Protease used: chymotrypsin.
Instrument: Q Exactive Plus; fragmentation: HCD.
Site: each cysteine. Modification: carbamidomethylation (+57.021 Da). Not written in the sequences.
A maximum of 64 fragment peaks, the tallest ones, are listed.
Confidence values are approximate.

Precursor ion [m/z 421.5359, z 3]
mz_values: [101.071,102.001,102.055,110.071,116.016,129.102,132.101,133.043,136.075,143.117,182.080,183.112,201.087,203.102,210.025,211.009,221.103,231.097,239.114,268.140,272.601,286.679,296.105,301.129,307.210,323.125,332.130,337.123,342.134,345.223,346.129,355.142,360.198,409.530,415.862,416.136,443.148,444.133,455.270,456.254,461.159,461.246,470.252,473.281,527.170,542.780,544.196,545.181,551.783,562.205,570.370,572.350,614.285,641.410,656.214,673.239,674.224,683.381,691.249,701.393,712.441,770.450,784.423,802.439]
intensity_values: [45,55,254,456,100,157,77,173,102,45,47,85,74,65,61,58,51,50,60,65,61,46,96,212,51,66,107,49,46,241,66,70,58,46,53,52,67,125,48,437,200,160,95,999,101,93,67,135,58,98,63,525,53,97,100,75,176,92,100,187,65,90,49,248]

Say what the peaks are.
132.101 y1 | 345.223 y3 | 473.281 y4 | 572.350 y5 | 286.679 y5²⁺ | 701.393 y6 | 802.439 y7 | 470.252 y8²⁺ | 551.783 y9²⁺ | 461.159 b3 | 562.205 b4 | 691.249 b5 | 346.129 b5²⁺ | 455.270 y4-H2O | 456.254 y4-NH3 | 683.381 y6-H2O | 784.423 y7-H2O | 461.246 y8-H2O²⁺ | 542.780 y9-H2O²⁺ | 443.148 b3-H2O | 544.196 b4-H2O | 272.601 b4-H2O²⁺ | 673.239 b5-H2O | 337.123 b5-H2O²⁺ | 133.043 a1 | 296.105 a2 | 415.862 prec-NH3³⁺ | 203.102 internal TE-CO | 221.103 internal HT-H2O | 231.097 internal TE | 239.114 internal HT | 301.129 internal YH | 101.071 immonium Q | 102.055 immonium E | 110.071 immonium H | 136.075 immonium Y

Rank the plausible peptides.
- CYHTEVQRGL | confident, 99%

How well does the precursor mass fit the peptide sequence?
Taking 421.5364 as the calculated m/z, the error equals -1.2 ppm.

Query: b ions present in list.
b3, b4 and b5.

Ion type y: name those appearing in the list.
y1, y3, y4, y5, y6, y7, y8 and y9.